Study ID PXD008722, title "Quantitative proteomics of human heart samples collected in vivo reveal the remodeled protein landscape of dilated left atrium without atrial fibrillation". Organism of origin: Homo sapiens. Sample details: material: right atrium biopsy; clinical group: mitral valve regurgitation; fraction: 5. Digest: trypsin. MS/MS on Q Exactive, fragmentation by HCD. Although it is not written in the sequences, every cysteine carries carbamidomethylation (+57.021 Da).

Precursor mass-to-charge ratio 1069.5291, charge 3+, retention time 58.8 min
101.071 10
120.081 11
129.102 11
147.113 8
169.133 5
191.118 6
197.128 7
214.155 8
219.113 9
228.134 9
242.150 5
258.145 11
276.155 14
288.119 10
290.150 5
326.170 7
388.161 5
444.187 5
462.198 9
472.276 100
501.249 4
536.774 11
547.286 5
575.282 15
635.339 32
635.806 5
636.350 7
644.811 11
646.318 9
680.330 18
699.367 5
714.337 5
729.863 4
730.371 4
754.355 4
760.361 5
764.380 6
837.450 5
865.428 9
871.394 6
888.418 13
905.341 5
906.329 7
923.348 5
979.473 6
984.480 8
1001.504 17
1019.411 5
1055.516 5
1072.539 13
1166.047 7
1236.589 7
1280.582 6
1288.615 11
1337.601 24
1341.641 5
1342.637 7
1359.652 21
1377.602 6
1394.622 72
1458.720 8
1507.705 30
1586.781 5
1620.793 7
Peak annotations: 147.113 is y1+ +K, 276.155 is y2+ +E, 472.276 is y4+ +PV, 635.339 is y5+ +Y, 764.380 is y6+ +E, 865.428 is y7+ +T, 979.473 is y8+ +N, 1280.582 is y11+ +N(-17.03)GF, 1337.601 is y12+ +G, 1394.622 is y13+ +G, 1507.705 is y14+ +L, 754.355 is y14++, 1620.793 is y15+ +I, 219.113 is b2+ +AF, 290.150 is b3+ +A, 462.198 is b5+ +GD, 575.282 is b6+ +I, 646.318 is b7+ +A, 760.361 is b8+ +N, 888.418 is b9+ +Q, 1001.504 is b10+ +L, 1072.539 is b11+ +A, 1288.615 is b13+ +TD, 1359.652 is b14+ +A, 1458.720 is b15+ +V, 1586.781 is b16+ +Q, 129.102 is y1-H2O+, 258.145 is y2-H2O+, 1377.602 is y13-NH3+, 444.187 is b5-H2O+, 871.394 is b9-NH3+, 984.480 is b10-NH3+, 1055.516 is b11-NH3+, 1341.641 is b14-H2O+, 1342.637 is b14-NH3+, 191.118 is a2+, 547.286 is a6+, 169.133 is internal PV-CO, 197.128 is internal PV, 214.155 is internal QL-CO, 228.134 is internal VQ, 242.150 is internal QL, 288.119 is internal ATD, 326.170 is internal PVE, 101.071 is imm(Q), 120.081 is imm(F)
Peptide: AFAGDIANQLATDAVQILGGN(-17.03)GFNTEYPVEK
Estimated confidence: 70%
Also possible: something unlisted, probability 30%